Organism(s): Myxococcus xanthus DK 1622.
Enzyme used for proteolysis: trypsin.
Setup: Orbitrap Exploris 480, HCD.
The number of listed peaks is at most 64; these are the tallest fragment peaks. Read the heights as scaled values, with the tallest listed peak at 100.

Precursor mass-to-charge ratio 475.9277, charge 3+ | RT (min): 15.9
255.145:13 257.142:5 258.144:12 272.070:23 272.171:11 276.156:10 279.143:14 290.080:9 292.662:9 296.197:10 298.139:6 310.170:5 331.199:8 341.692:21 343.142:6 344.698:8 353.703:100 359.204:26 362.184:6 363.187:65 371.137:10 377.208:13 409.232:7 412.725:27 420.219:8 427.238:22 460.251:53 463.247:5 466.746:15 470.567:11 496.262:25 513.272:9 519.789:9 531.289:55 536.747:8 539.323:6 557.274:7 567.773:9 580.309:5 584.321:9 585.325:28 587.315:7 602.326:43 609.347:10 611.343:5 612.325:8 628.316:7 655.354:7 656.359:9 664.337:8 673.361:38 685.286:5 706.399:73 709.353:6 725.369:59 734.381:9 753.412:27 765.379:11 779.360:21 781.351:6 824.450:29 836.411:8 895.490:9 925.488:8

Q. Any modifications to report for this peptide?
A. Negative.

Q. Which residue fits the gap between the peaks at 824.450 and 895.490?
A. Measured gap 71.040 versus residue mass 71.037: a match to alanine (A).

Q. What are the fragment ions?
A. {"255.145": "y2-NH3", "257.142": "y5-H2O++", "272.171": "y2", "292.662": "y6-H2O++", "341.692": "b6++", "359.204": "y3", "377.208": "b7++", "412.725": "b8++", "460.251": "y4", "513.272": "y5-H2O", "531.289": "y5", "584.321": "y6-H2O", "585.325": "b5", "602.326": "y6", "655.354": "y7-H2O", "673.361": "y7", "753.412": "b7", "824.450": "b8", "895.490": "b9"}

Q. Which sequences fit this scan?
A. LKDLDPAAAATSPR - high, 99%

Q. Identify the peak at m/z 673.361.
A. What appears at m/z 673.361 is y7, namely the last 7 residues (AAATSPR), charge 1+.